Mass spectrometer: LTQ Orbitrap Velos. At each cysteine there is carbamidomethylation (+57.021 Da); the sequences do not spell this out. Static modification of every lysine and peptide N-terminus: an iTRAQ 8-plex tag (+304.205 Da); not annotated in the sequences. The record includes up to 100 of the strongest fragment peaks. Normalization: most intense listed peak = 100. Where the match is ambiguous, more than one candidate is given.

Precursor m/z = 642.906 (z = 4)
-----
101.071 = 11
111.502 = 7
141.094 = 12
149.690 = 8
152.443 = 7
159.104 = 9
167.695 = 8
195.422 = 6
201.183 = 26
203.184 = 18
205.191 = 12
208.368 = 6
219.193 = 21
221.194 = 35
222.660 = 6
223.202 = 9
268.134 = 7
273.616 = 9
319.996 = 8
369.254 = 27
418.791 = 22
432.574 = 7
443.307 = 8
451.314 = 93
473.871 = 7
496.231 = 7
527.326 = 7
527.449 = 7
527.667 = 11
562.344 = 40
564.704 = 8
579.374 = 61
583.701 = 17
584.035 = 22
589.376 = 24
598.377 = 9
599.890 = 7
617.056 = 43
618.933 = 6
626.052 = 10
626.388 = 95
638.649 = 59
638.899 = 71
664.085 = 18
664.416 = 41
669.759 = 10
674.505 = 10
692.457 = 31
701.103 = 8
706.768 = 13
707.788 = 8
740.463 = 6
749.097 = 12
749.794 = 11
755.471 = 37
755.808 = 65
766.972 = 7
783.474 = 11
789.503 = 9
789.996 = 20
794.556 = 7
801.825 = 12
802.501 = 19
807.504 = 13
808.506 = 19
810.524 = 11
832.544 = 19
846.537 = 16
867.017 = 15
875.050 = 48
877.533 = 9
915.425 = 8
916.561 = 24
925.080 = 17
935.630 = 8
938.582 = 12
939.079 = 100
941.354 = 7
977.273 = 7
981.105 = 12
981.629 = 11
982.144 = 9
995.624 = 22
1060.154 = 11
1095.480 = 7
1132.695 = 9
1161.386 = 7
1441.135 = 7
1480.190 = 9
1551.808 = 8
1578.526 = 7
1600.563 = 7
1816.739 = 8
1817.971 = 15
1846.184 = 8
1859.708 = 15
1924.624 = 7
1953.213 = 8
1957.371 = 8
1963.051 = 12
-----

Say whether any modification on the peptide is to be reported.
No modifications to list.

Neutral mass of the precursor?
Evaluating 4 × (m/z − 1.00728) gives 2567.595 Da.

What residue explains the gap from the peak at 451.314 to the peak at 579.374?
The spacing comes out at 128.060. That corresponds to glutamine (Q), residue mass 128.059.

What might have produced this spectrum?
KVYLRPGVGIGQLQK (secure, 99%)

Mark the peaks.
imm. Q at 101.071 | b1²⁺ at 369.254 | b2²⁺ at 418.791 | y1 at 451.314 | y2-NH3 at 562.344 | y2 at 579.374 | b11³⁺ at 583.701 | b11³⁺ iso1 at 584.035 | b12³⁺ at 626.388 | parent-NH3⁴⁺ at 638.649 | parent-NH3⁴⁺ iso1 at 638.899 | b13³⁺ at 664.085 | b13³⁺ iso1 at 664.416 | y3 at 692.457 | b14³⁺ at 706.768 | b9²⁺ at 789.996 | y4-H2O at 802.501 | b10²⁺ at 846.537 | y13²⁺ at 867.017 | b11²⁺ at 875.050 | y5 at 877.533 | y14²⁺ at 916.561 | b12²⁺ at 939.079 | b3-H2O at 981.629 | b13²⁺ at 995.624

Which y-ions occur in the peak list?
y1, y2, y3, y5, y13 and y14.

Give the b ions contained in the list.
b1, b2, b9, b10, b11, b12, b13 and b14.

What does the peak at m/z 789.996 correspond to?
Identity of m/z 789.996: b9²⁺ - the first 9 residues (KVYLRPGVG), charge 2+.